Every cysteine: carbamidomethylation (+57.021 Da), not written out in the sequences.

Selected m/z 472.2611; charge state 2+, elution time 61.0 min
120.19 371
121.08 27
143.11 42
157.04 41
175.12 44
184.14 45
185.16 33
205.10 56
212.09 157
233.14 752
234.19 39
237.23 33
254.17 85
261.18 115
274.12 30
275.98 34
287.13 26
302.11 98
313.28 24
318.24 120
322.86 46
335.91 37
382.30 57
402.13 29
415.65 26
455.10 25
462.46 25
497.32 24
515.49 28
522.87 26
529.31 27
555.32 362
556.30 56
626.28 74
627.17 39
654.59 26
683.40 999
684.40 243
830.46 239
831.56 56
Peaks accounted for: y1 = 205.10 | y2 = 302.11 | y4 = 555.32 | y5 = 626.28 | y6 = 683.40 | y7 = 830.46 | b2 = 261.18 | b3 = 318.24 | a2 = 233.14 | imm(F) = 120.19 | y4 13C = 556.30 | y5 13C = 627.17 | y6 13C = 684.40 | y7 13C = 831.56
Best hit: IFGAPRPW
Chance of being right: 0.99
Mods: none; Mass error: +0.1 ppm; Intensity explained: 78%; Bond coverage: 6 of 7; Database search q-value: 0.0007; Order not shown by the fragments: P5-R6

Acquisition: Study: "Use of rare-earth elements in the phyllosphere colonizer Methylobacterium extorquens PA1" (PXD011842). The sample material stems from Methylorubrum extorquens PA1. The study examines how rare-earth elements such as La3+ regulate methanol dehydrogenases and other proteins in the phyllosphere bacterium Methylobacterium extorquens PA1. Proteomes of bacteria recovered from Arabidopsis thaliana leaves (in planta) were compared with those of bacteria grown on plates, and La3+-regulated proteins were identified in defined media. The sample: strain: PA1; material: bacterial cells. Proteolytic enzyme: trypsin. The instrument in this experiment was Orbitrap Fusion; ions were fragmented by HCD. Fragment m/z values are accurate only to about 0.5.